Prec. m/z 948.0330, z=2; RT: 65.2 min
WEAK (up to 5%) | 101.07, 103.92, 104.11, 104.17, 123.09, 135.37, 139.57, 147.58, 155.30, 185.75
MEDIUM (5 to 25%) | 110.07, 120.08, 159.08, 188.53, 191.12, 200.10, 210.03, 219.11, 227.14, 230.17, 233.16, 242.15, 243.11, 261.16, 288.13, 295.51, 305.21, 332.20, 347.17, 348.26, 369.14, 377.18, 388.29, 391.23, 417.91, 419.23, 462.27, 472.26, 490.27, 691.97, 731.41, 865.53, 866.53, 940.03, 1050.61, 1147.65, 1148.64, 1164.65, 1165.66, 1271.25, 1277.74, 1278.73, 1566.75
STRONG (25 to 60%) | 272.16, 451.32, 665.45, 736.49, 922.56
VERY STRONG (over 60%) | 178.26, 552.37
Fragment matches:
Q immonium: 101.07
F immonium: 120.08
b2: 159.08
int FA-CO: 191.12
int AQ: 200.10
int FA: 219.11
int LF-CO: 233.16
int QL: 242.15
int NQ: 243.11
int LF: 261.16
b3: 272.16
tag ion: 305.21
int ALF: 332.20
int FAQ: 347.17
a4: 391.23
b4: 419.23
y1: 451.32
a5: 462.27
b5-H2O: 472.26
b5: 490.27
y2: 552.37
y3: 665.45
b7: 731.41
y4: 736.49
y5: 865.53
y6: 922.56
y7: 1050.61
y8: 1164.65
y8 iso1: 1165.66
y9: 1277.74
Rank 1: SALFAQLNQGEAITK[+304.2071] [very strong]
Molecular formula: C78[13C]7H140N20[15N]2O26; Monoisotopic mass: 1894.0485 Da; Explained intensity: 64%; Bonds covered: 13 of 14; Precursor neutral mass: 1894.051 Da

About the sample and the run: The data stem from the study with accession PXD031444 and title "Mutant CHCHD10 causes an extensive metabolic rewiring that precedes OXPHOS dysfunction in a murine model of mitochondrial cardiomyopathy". The specimen is from Mus musculus. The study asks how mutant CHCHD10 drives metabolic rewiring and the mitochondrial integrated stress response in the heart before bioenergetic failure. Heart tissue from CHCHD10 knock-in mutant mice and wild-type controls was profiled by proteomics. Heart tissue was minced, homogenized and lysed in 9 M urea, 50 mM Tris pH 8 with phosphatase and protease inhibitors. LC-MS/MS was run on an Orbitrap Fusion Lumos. Recorded for this sample: material: heart. Proteolysis was carried out with trypsin. Fragmentation was carried out by HCD, with Orbitrap Fusion Lumos as the instrument.